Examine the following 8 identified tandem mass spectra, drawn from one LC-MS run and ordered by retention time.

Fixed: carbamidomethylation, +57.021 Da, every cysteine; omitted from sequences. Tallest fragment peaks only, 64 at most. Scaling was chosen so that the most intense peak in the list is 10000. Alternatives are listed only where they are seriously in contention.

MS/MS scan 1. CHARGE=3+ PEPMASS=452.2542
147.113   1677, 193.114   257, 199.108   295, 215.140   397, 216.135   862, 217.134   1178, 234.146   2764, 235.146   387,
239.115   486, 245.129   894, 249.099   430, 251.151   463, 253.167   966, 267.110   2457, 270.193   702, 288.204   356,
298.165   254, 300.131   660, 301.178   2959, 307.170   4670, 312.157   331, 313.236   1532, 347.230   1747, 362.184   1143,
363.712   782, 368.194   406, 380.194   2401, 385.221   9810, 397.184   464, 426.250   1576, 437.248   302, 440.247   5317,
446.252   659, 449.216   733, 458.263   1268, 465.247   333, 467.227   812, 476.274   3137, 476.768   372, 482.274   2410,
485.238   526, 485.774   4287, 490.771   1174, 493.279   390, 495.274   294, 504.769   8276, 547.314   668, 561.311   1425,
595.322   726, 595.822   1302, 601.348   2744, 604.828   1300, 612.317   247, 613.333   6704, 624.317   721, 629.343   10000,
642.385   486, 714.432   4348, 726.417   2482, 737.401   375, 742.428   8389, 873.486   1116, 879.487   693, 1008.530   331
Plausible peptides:
1. IRDPFIHEISK, almost certain, 99%
Modified residues: none
Matched intensity: 89%
Order taken from the database: I1-R2
Identified fragments:
147.113   1677 <y1>, 193.114   257 <b3²⁺>, 199.108   295 <unassigned>, 215.140   397 <unassigned>, 216.135   862 <y2-H2O>, 217.134   1178 <int(PF-CO)>, 234.146   2764 <y2>, 235.146   387 <unassigned>,
239.115   486 <int(HE-CO)>, 245.129   894 <int(PF)>, 249.099   430 <int(HE-H2O)>, 251.151   463 <int(IH)>, 253.167   966 <b2-NH3>, 267.110   2457 <int(HE)>, 270.193   702 <b2>, 288.204   356 <unassigned>,
298.165   254 <y5-H2O²⁺>, 300.131   660 <unassigned>, 301.178   2959 <unassigned>, 307.170   4670 <y5²⁺>, 312.157   331 <unassigned>, 313.236   1532 <unassigned>, 347.230   1747 <y3>, 362.184   1143 <int(IHE-H2O)>,
363.712   782 <y6²⁺>, 368.194   406 <b3-NH3>, 380.194   2401 <int(IHE)>, 385.221   9810 <b3>, 397.184   464 <unassigned>, 426.250   1576 <unassigned>, 437.248   302 <y7²⁺>, 440.247   5317 <b7²⁺>,
446.252   659 <precursor-H2O³⁺>, 449.216   733 <unassigned>, 458.263   1268 <y4-H2O>, 465.247   333 <b4-NH3>, 467.227   812 <int(HEIS)>, 476.274   3137 <y4>, 476.768   372 <y8-H2O²⁺>, 482.274   2410 <b4>,
485.238   526 <unassigned>, 485.774   4287 <y8²⁺>, 490.771   1174 <unassigned>, 493.279   390 <int(IHEI)>, 495.274   294 <int(PFIH)>, 504.769   8276 <b8²⁺>, 547.314   668 <unassigned>, 561.311   1425 <b9²⁺>,
595.322   726 <y5-H2O>, 595.822   1302 <b10-H2O²⁺>, 601.348   2744 <a5>, 604.828   1300 <b10²⁺>, 612.317   247 <b5-NH3>, 613.333   6704 <y5>, 624.317   721 <int(PFIHE)>, 629.343   10000 <b5>,
642.385   486 <unassigned>, 714.432   4348 <a6>, 726.417   2482 <y6>, 737.401   375 <int(PFIHEI)>, 742.428   8389 <b6>, 873.486   1116 <y7>, 879.487   693 <b7>, 1008.530   331 <b8>

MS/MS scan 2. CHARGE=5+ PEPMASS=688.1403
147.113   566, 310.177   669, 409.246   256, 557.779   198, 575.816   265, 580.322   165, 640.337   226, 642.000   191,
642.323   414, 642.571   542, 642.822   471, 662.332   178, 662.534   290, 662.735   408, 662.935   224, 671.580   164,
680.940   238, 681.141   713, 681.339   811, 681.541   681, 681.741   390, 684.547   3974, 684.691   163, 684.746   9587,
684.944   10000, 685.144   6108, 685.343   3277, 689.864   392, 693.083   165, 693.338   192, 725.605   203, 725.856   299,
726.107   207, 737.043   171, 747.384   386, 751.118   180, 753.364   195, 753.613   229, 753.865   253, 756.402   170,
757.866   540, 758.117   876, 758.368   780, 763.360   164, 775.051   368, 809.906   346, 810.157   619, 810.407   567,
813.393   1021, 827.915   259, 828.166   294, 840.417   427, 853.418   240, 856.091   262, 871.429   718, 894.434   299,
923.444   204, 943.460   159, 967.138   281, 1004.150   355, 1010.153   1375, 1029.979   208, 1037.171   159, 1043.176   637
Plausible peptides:
1. EALRQASDKDDRPFQGEDVENSRLAAEVYK, almost certain, 99%
Modified residues: none
Matched intensity: 72%
Protein's organism: Homo sapiens
Order taken from the database: A2-A6, D11-R12, P13-Q15, G16-E17, N21-A25
Identified fragments:
147.113   566 <y1>, 310.177   669 <y2>, 409.246   256 <y3>, 557.779   198 <b10²⁺>, 575.816   265 <y10²⁺>, 580.322   165 <b5-H2O>, 640.337   226 <y11²⁺>, 642.000   191 <unassigned>,
642.323   414 <unassigned>, 642.571   542 <unassigned>, 642.822   471 <unassigned>, 662.332   178 <y29⁵⁺>, 662.534   290 <y29⁵⁺ M+1>, 662.735   408 <y29⁵⁺ M+2>, 662.935   224 <y29⁵⁺ M+3>, 671.580   164 <unassigned>,
680.940   238 <unassigned>, 681.141   713 <unassigned>, 681.339   811 <unassigned>, 681.541   681 <unassigned>, 681.741   390 <unassigned>, 684.547   3974 <precursor-H2O⁵⁺>, 684.691   163 <unassigned>, 684.746   9587 <precursor-H2O⁵⁺ M+1>,
684.944   10000 <precursor-H2O⁵⁺ M+2>, 685.144   6108 <precursor-H2O⁵⁺ M+3>, 685.343   3277 <unassigned>, 689.864   392 <unassigned>, 693.083   165 <unassigned>, 693.338   192 <b12²⁺>, 725.605   203 <unassigned>, 725.856   299 <unassigned>,
726.107   207 <unassigned>, 737.043   171 <unassigned>, 747.384   386 <y13²⁺>, 751.118   180 <unassigned>, 753.364   195 <unassigned>, 753.613   229 <unassigned>, 753.865   253 <unassigned>, 756.402   170 <b7>,
757.866   540 <unassigned>, 758.117   876 <unassigned>, 758.368   780 <unassigned>, 763.360   164 <unassigned>, 775.051   368 <y20³⁺>, 809.906   346 <unassigned>, 810.157   619 <unassigned>, 810.407   567 <unassigned>,
813.393   1021 <y21³⁺>, 827.915   259 <unassigned>, 828.166   294 <unassigned>, 840.417   427 <y15²⁺>, 853.418   240 <b8-H2O>, 856.091   262 <y22³⁺>, 871.429   718 <b8>, 894.434   299 <y23³⁺>,
923.444   204 <y24³⁺>, 943.460   159 <b25³⁺>, 967.138   281 <b26³⁺>, 1004.150   355 <unassigned>, 1010.153   1375 <b27³⁺>, 1029.979   208 <b18²⁺>, 1037.171   159 <unassigned>, 1043.176   637 <b28³⁺>

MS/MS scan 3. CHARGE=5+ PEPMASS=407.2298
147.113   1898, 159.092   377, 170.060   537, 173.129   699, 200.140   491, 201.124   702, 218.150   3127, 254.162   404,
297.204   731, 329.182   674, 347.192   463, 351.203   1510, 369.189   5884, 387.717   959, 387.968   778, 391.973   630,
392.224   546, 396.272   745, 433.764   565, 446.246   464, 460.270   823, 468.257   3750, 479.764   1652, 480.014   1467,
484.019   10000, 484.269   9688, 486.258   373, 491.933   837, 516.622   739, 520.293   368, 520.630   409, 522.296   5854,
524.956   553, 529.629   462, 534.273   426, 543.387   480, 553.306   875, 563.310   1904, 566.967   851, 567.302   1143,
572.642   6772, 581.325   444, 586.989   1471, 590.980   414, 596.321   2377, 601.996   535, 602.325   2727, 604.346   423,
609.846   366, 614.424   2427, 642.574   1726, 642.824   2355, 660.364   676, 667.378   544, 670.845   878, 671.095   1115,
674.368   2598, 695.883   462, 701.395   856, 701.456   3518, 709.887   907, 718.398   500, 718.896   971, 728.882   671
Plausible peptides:
1. VPRDWREQVLRHIEAK, almost certain, 99%
Modified residues: none
Matched intensity: 26%
Protein's organism: Homo sapiens
Order taken from the database: V1-D4, W5-Q8, L10-R11
Identified fragments:
147.113   1898 <y1>, 159.092   377 <immonium W>, 170.060   537 <unassigned>, 173.129   699 <unassigned>, 200.140   491 <y2-H2O>, 201.124   702 <y2-NH3>, 218.150   3127 <y2>, 254.162   404 <unassigned>,
297.204   731 <unassigned>, 329.182   674 <y3-H2O>, 347.192   463 <y3>, 351.203   1510 <unassigned>, 369.189   5884 <int(PRD)>, 387.717   959 <unassigned>, 387.968   778 <unassigned>, 391.973   630 <unassigned>,
392.224   546 <unassigned>, 396.272   745 <unassigned>, 433.764   565 <y7²⁺>, 446.246   464 <unassigned>, 460.270   823 <unassigned>, 468.257   3750 <b4>, 479.764   1652 <unassigned>, 480.014   1467 <unassigned>,
484.019   10000 <unassigned>, 484.269   9688 <unassigned>, 486.258   373 <unassigned>, 491.933   837 <unassigned>, 516.622   739 <unassigned>, 520.293   368 <unassigned>, 520.630   409 <unassigned>, 522.296   5854 <y12³⁺>,
524.956   553 <b12³⁺>, 529.629   462 <unassigned>, 534.273   426 <b8²⁺>, 543.387   480 <unassigned>, 553.306   875 <unassigned>, 563.310   1904 <unassigned>, 566.967   851 <unassigned>, 567.302   1143 <unassigned>,
572.642   6772 <unassigned>, 581.325   444 <unassigned>, 586.989   1471 <unassigned>, 590.980   414 <unassigned>, 596.321   2377 <unassigned>, 601.996   535 <unassigned>, 602.325   2727 <unassigned>, 604.346   423 <unassigned>,
609.846   366 <unassigned>, 614.424   2427 <unassigned>, 642.574   1726 <unassigned>, 642.824   2355 <unassigned>, 660.364   676 <unassigned>, 667.378   544 <unassigned>, 670.845   878 <unassigned>, 671.095   1115 <unassigned>,
674.368   2598 <unassigned>, 695.883   462 <unassigned>, 701.395   856 <unassigned>, 701.456   3518 <unassigned>, 709.887   907 <b11-NH3²⁺>, 718.398   500 <b11²⁺>, 718.896   971 <unassigned>, 728.882   671 <unassigned>

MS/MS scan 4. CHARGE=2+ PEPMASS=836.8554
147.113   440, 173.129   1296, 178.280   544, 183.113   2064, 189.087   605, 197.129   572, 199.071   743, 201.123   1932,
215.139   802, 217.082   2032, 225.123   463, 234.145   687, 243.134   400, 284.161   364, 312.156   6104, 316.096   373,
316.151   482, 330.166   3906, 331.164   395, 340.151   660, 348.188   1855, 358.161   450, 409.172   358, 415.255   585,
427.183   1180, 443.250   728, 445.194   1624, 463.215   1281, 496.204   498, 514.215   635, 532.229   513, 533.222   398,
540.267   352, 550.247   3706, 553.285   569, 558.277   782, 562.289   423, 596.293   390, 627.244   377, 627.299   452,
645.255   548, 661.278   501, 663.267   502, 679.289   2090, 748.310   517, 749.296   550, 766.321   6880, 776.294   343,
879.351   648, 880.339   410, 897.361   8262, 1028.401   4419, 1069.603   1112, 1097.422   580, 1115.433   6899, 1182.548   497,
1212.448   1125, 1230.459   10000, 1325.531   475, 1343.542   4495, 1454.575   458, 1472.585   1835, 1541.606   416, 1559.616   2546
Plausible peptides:
1. ISELDSMMSESDNSK, almost certain, 99%
Modified residues: none
Matched intensity: 91%
Order taken from the database: none
Identified fragments:
147.113   440 <y1>, 173.129   1296 <a2>, 178.280   544 <unassigned>, 183.113   2064 <b2-H2O>, 189.087   605 <int(SE-CO)>, 197.129   572 <unassigned>, 199.071   743 <int(SE-H2O)>, 201.123   1932 <b2>,
215.139   802 <int(EL-CO)>, 217.082   2032 <int(SE)>, 225.123   463 <int(EL-H2O)>, 234.145   687 <y2>, 243.134   400 <int(EL)>, 284.161   364 <unassigned>, 312.156   6104 <b3-H2O>, 316.096   373 <unassigned>,
316.151   482 <int(LDS)>, 330.166   3906 <b3>, 331.164   395 <y3-NH3>, 340.151   660 <int(ELD-H2O)>, 348.188   1855 <y3>, 358.161   450 <int(ELD)>, 409.172   358 <unassigned>, 415.255   585 <a4>,
427.183   1180 <unassigned>, 443.250   728 <b4>, 445.194   1624 <int(SELD)>, 463.215   1281 <y4>, 496.204   498 <unassigned>, 514.215   635 <unassigned>, 532.229   513 <unassigned>, 533.222   398 <y5-NH3>,
540.267   352 <b5-H2O>, 550.247   3706 <y5>, 553.285   569 <unassigned>, 558.277   782 <b5>, 562.289   423 <unassigned>, 596.293   390 <unassigned>, 627.244   377 <unassigned>, 627.299   452 <b6-H2O>,
645.255   548 <unassigned>, 661.278   501 <y6-H2O>, 663.267   502 <y12-H2O²⁺>, 679.289   2090 <y6>, 748.310   517 <y7-H2O>, 749.296   550 <y7-NH3>, 766.321   6880 <y7>, 776.294   343 <unassigned>,
879.351   648 <y8-H2O>, 880.339   410 <y8-NH3>, 897.361   8262 <y8>, 1028.401   4419 <y9>, 1069.603   1112 <unassigned>, 1097.422   580 <y10-H2O>, 1115.433   6899 <y10>, 1182.548   497 <unassigned>,
1212.448   1125 <y11-H2O>, 1230.459   10000 <y11>, 1325.531   475 <b12>, 1343.542   4495 <y12>, 1454.575   458 <y13-H2O>, 1472.585   1835 <y13>, 1541.606   416 <y14-H2O>, 1559.616   2546 <y14>

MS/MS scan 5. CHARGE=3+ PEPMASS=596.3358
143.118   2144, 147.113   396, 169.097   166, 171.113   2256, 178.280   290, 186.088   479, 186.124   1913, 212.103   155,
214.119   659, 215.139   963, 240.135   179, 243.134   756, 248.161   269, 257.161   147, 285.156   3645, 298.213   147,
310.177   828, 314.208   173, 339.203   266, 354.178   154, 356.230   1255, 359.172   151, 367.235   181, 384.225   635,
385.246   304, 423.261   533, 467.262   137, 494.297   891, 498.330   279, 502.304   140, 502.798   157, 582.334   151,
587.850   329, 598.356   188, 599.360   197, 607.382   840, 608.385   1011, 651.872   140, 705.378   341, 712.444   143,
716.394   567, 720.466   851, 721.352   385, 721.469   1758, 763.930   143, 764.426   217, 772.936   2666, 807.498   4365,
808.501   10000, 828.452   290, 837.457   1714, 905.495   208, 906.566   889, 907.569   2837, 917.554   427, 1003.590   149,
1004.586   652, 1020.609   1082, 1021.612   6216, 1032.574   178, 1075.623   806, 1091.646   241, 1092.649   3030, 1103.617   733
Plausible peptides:
1. IEIERLQSLTENLTK, highly likely, 90%
Modified residues: none
Matched intensity: 13%
Order taken from the database: R5-Q7, S8-L9, T10-L13
Identified fragments:
143.118   2144 <unassigned>, 147.113   396 <y1>, 169.097   166 <unassigned>, 171.113   2256 <unassigned>, 178.280   290 <unassigned>, 186.088   479 <unassigned>, 186.124   1913 <unassigned>, 212.103   155 <unassigned>,
214.119   659 <unassigned>, 215.139   963 <a2>, 240.135   179 <unassigned>, 243.134   756 <b2>, 248.161   269 <y2>, 257.161   147 <unassigned>, 285.156   3645 <unassigned>, 298.213   147 <unassigned>,
310.177   828 <unassigned>, 314.208   173 <unassigned>, 339.203   266 <unassigned>, 354.178   154 <unassigned>, 356.230   1255 <unassigned>, 359.172   151 <unassigned>, 367.235   181 <unassigned>, 384.225   635 <unassigned>,
385.246   304 <unassigned>, 423.261   533 <unassigned>, 467.262   137 <unassigned>, 494.297   891 <unassigned>, 498.330   279 <unassigned>, 502.304   140 <unassigned>, 502.798   157 <unassigned>, 582.334   151 <unassigned>,
587.850   329 <unassigned>, 598.356   188 <unassigned>, 599.360   197 <unassigned>, 607.382   840 <unassigned>, 608.385   1011 <unassigned>, 651.872   140 <y11²⁺>, 705.378   341 <y6>, 712.444   143 <unassigned>,
716.394   567 <y12²⁺>, 720.466   851 <unassigned>, 721.352   385 <unassigned>, 721.469   1758 <unassigned>, 763.930   143 <y13-H2O²⁺>, 764.426   217 <y13-NH3²⁺>, 772.936   2666 <y13²⁺>, 807.498   4365 <unassigned>,
808.501   10000 <unassigned>, 828.452   290 <y14-H2O²⁺>, 837.457   1714 <y14²⁺>, 905.495   208 <y8>, 906.566   889 <unassigned>, 907.569   2837 <unassigned>, 917.554   427 <unassigned>, 1003.590   149 <unassigned>,
1004.586   652 <unassigned>, 1020.609   1082 <unassigned>, 1021.612   6216 <unassigned>, 1032.574   178 <unassigned>, 1075.623   806 <unassigned>, 1091.646   241 <unassigned>, 1092.649   3030 <unassigned>, 1103.617   733 <unassigned>
Further peaks fit a co-eluting peptide: VANVSLLALYK, 2+, precursor 595.86. Ions: b2 171.113, b3 285.156, y2 310.177, b4 384.225, y3 423.261, y4 494.297, y5 607.382, y6 720.466, y7 807.498, y8 906.566, y9 1020.609, y10 1091.646

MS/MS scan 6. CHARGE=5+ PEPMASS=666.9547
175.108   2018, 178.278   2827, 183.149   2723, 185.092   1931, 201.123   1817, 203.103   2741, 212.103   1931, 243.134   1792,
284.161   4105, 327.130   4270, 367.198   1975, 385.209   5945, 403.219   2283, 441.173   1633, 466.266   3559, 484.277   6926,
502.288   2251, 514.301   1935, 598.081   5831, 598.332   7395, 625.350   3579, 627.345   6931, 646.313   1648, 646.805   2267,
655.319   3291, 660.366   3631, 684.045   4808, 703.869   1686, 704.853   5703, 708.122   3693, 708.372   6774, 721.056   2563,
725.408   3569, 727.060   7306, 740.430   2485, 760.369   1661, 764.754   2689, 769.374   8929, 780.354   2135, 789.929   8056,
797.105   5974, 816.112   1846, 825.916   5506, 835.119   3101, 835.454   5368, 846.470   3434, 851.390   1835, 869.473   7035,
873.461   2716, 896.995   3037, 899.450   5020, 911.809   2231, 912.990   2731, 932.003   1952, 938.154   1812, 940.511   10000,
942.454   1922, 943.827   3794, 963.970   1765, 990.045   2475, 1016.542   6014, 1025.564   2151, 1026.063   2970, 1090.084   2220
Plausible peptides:
1. TTVTVPNDGGPIEAVSTIETVPYWTRSRRK, almost certain, 99%
Modified residues: none
Matched intensity: 60%
Protein's organism: Homo sapiens
Order taken from the database: V3-T4, P6-N7, T20-V21, P22-K30
Identified fragments:
175.108   2018 <a2>, 178.278   2827 <unassigned>, 183.149   2723 <unassigned>, 185.092   1931 <b2-H2O>, 201.123   1817 <int(TV)>, 203.103   2741 <b2>, 212.103   1931 <int(PN)>, 243.134   1792 <int(IE)>,
284.161   4105 <b3-H2O>, 327.130   4270 <int(PND)>, 367.198   1975 <unassigned>, 385.209   5945 <b4-H2O>, 403.219   2283 <b4>, 441.173   1633 <int(PNDGG)>, 466.266   3559 <unassigned>, 484.277   6926 <b5-H2O>,
502.288   2251 <b5>, 514.301   1935 <unassigned>, 598.081   5831 <unassigned>, 598.332   7395 <y14³⁺>, 625.350   3579 <y9²⁺>, 627.345   6931 <y15³⁺>, 646.313   1648 <unassigned>, 646.805   2267 <unassigned>,
655.319   3291 <unassigned>, 660.366   3631 <y16³⁺>, 684.045   4808 <y17³⁺>, 703.869   1686 <unassigned>, 704.853   5703 <unassigned>, 708.122   3693 <unassigned>, 708.372   6774 <unassigned>, 721.056   2563 <unassigned>,
725.408   3569 <y11²⁺>, 727.060   7306 <y18³⁺>, 740.430   2485 <unassigned>, 760.369   1661 <unassigned>, 764.754   2689 <y19³⁺>, 769.374   8929 <unassigned>, 780.354   2135 <unassigned>, 789.929   8056 <y12²⁺>,
797.105   5974 <y20³⁺>, 816.112   1846 <y21³⁺>, 825.916   5506 <unassigned>, 835.119   3101 <y22³⁺>, 835.454   5368 <y22³⁺ M+1>, 846.470   3434 <y13²⁺>, 851.390   1835 <unassigned>, 869.473   7035 <unassigned>,
873.461   2716 <y23³⁺>, 896.995   3037 <y14²⁺>, 899.450   5020 <unassigned>, 911.809   2231 <unassigned>, 912.990   2731 <unassigned>, 932.003   1952 <y15-NH3²⁺>, 938.154   1812 <unassigned>, 940.511   10000 <y15²⁺>,
942.454   1922 <b10>, 943.827   3794 <y25³⁺>, 963.970   1765 <unassigned>, 990.045   2475 <y16²⁺>, 1016.542   6014 <unassigned>, 1025.564   2151 <y17²⁺>, 1026.063   2970 <y17²⁺ M+1>, 1090.084   2220 <y18²⁺>

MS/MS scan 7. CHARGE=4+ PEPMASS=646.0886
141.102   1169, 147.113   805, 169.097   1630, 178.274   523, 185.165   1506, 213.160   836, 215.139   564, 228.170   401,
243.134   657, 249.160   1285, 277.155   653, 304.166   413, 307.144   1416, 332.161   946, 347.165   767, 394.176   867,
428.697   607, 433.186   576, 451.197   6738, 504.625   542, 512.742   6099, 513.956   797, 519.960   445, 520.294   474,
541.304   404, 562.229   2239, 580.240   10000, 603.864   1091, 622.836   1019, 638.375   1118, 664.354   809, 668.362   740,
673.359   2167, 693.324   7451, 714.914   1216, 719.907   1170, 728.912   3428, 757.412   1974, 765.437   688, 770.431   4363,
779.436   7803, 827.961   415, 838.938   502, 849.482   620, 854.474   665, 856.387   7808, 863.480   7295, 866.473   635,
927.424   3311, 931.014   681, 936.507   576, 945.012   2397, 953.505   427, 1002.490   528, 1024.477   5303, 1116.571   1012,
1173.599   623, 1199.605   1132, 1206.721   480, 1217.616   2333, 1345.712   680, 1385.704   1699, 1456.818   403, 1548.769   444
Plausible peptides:
1. LVKPDDIGRLVSYTPAYLEGSCK, almost certain, 99%
Modified residues: only the fixed ones
Matched intensity: 82%
Protein's organism: Homo sapiens
Order taken from the database: L1-V2, K3-D6, I7-V11, S12-Y13
Identified fragments:
141.102   1169 <int(PA-CO)>, 147.113   805 <y1>, 169.097   1630 <int(PA)>, 178.274   523 <unassigned>, 185.165   1506 <a2>, 213.160   836 <b2>, 215.139   564 <int(LE-CO)>, 228.170   401 <int(VK)>,
243.134   657 <int(LE)>, 249.160   1285 <int(YL-CO)>, 277.155   653 <int(YL)>, 304.166   413 <unassigned>, 307.144   1416 <y2>, 332.161   946 <int(PAY)>, 347.165   767 <y6²⁺>, 394.176   867 <y3>,
428.697   607 <y7²⁺>, 433.186   576 <y4-H2O>, 451.197   6738 <y4>, 504.625   542 <unassigned>, 512.742   6099 <y9²⁺>, 513.956   797 <unassigned>, 519.960   445 <b14³⁺>, 520.294   474 <b14³⁺ M+1>,
541.304   404 <unassigned>, 562.229   2239 <y5-H2O>, 580.240   10000 <y5>, 603.864   1091 <b11²⁺>, 622.836   1019 <unassigned>, 638.375   1118 <b12-H2O²⁺>, 664.354   809 <unassigned>, 668.362   740 <b6>,
673.359   2167 <unassigned>, 693.324   7451 <y6>, 714.914   1216 <unassigned>, 719.907   1170 <b13-H2O²⁺>, 728.912   3428 <b13²⁺>, 757.412   1974 <unassigned>, 765.437   688 <unassigned>, 770.431   4363 <b14-H2O²⁺>,
779.436   7803 <b14²⁺>, 827.961   415 <b15²⁺>, 838.938   502 <unassigned>, 849.482   620 <unassigned>, 854.474   665 <b16-H2O²⁺>, 856.387   7808 <y7>, 863.480   7295 <b16²⁺>, 866.473   635 <unassigned>,
927.424   3311 <y8>, 931.014   681 <unassigned>, 936.507   576 <b17-NH3²⁺>, 945.012   2397 <b17²⁺>, 953.505   427 <unassigned>, 1002.490   528 <unassigned>, 1024.477   5303 <y9>, 1116.571   1012 <unassigned>,
1173.599   623 <unassigned>, 1199.605   1132 <unassigned>, 1206.721   480 <b11>, 1217.616   2333 <unassigned>, 1345.712   680 <unassigned>, 1385.704   1699 <unassigned>, 1456.818   403 <b13>, 1548.769   444 <unassigned>

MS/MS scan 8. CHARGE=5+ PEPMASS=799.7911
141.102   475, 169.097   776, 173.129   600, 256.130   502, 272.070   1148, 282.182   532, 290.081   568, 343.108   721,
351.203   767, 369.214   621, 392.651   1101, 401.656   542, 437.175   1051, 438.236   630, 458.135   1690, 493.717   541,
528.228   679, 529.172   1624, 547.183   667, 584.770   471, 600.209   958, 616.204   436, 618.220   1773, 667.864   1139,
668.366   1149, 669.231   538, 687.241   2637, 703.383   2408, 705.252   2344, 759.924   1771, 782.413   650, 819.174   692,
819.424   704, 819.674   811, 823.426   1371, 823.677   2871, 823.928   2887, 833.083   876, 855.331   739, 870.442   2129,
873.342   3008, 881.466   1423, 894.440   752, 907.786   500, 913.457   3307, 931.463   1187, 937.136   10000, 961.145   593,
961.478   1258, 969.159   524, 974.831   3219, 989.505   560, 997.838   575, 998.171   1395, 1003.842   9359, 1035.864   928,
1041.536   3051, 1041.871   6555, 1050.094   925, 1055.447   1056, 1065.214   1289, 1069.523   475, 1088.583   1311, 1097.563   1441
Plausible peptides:
1. ECADAASPALSLAELRTTCSENELAAEFTNAIRREK, highly likely, 90%
Modified residues: only the fixed ones
Matched intensity: 72%
Protein's organism: Homo sapiens
Order taken from the database: E1-C2, A3-A5, L15-T18, S20-E21, N22-E23, A26-K36
Identified fragments:
141.102   475 <int(PA-CO)>, 169.097   776 <int(PA)>, 173.129   600 <unassigned>, 256.130   502 <int(ASP)>, 272.070   1148 <b2-H2O>, 282.182   532 <int(PAL)>, 290.081   568 <b2>, 343.108   721 <b3-H2O>,
351.203   767 <unassigned>, 369.214   621 <int(SPAL)>, 392.651   1101 <unassigned>, 401.656   542 <unassigned>, 437.175   1051 <unassigned>, 438.236   630 <unassigned>, 458.135   1690 <b4-H2O>, 493.717   541 <unassigned>,
528.228   679 <unassigned>, 529.172   1624 <b5-H2O>, 547.183   667 <b5>, 584.770   471 <unassigned>, 600.209   958 <b6-H2O>, 616.204   436 <unassigned>, 618.220   1773 <b6>, 667.864   1139 <y11²⁺>,
668.366   1149 <y11²⁺ M+1>, 669.231   538 <unassigned>, 687.241   2637 <b7-H2O>, 703.383   2408 <y12²⁺>, 705.252   2344 <b7>, 759.924   1771 <y13²⁺>, 782.413   650 <unassigned>, 819.174   692 <unassigned>,
819.424   704 <unassigned>, 819.674   811 <unassigned>, 823.426   1371 <unassigned>, 823.677   2871 <unassigned>, 823.928   2887 <unassigned>, 833.083   876 <unassigned>, 855.331   739 <b9-H2O>, 870.442   2129 <y22³⁺>,
873.342   3008 <b9>, 881.466   1423 <y15²⁺>, 894.440   752 <unassigned>, 907.786   500 <unassigned>, 913.457   3307 <y23³⁺>, 931.463   1187 <unassigned>, 937.136   10000 <y24³⁺>, 961.145   593 <unassigned>,
961.478   1258 <unassigned>, 969.159   524 <unassigned>, 974.831   3219 <y25³⁺>, 989.505   560 <y17²⁺>, 997.838   575 <unassigned>, 998.171   1395 <unassigned>, 1003.842   9359 <y26³⁺>, 1035.864   928 <unassigned>,
1041.536   3051 <y27³⁺>, 1041.871   6555 <y27³⁺ M+1>, 1050.094   925 <unassigned>, 1055.447   1056 <b11-H2O>, 1065.214   1289 <y28³⁺>, 1069.523   475 <y18²⁺>, 1088.583   1311 <unassigned>, 1097.563   1441 <y29³⁺>

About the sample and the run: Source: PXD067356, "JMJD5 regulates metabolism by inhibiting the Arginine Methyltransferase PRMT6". The study's record names Homo sapiens and Mus musculus. The study asks how the dioxygenase JMJD5 acts on its targets and identifies arginine hydroxylation of ISY1, which then inhibits PRMT6. These runs analyse ISY1 in the presence of wild-type or catalytically dead JMJD5, in triplicate, presumably to detect the JMJD5-dependent hydroxylation. Sample conditions: genotype: JMJD5 catalytically dead mutant. Protein digestion was performed with trypsin. Spectra were recorded on Orbitrap Fusion Lumos using HCD fragmentation.